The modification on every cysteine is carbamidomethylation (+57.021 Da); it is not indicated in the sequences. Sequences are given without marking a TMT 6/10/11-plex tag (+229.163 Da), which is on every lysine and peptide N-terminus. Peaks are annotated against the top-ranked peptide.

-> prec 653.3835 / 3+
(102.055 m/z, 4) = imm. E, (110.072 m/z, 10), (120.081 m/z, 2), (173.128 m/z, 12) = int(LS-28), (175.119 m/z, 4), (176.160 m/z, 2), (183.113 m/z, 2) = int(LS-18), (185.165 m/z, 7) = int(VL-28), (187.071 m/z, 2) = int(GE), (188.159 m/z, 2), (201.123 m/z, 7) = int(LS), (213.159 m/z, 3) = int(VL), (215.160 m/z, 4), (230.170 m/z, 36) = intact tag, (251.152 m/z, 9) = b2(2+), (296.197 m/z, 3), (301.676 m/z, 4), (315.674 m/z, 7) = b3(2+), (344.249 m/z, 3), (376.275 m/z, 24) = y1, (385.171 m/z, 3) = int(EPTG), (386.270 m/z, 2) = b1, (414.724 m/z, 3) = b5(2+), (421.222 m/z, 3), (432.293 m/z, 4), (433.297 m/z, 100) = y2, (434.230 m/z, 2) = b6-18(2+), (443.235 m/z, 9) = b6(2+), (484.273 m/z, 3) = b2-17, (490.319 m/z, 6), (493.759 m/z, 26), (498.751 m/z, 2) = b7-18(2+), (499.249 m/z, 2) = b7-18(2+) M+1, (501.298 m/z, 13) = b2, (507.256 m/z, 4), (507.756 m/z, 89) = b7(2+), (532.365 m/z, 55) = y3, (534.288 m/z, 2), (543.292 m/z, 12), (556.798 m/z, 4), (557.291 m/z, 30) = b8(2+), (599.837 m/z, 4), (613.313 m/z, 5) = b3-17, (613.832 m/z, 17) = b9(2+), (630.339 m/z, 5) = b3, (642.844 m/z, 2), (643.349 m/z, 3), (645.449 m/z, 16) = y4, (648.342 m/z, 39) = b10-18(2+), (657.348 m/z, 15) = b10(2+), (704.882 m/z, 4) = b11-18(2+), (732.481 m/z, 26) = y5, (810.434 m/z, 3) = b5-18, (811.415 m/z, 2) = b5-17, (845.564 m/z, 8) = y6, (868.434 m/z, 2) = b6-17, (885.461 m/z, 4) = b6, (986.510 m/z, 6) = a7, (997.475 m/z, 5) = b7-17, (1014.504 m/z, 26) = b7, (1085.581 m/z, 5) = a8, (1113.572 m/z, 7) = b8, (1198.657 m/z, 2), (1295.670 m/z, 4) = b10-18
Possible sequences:
* RDEPTGEVLSLVGK [very strong]
Modifications: only the fixed ones
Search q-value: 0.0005
Stretches of unproven order: P4-T5

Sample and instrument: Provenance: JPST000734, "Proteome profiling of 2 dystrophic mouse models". Sample source (organism): Mus musculus. Sample details: strain: C57BL/6 background; material: tibialis anterior muscle; health: mixed: healthy and Duchenne muscular dystrophy models; multiplexed genotypes: wild type, mdx, mdx52 (3 mice each); fraction: IEF fraction 57. Proteins were digested with trypsin. Instrument: Q Exactive, HCD.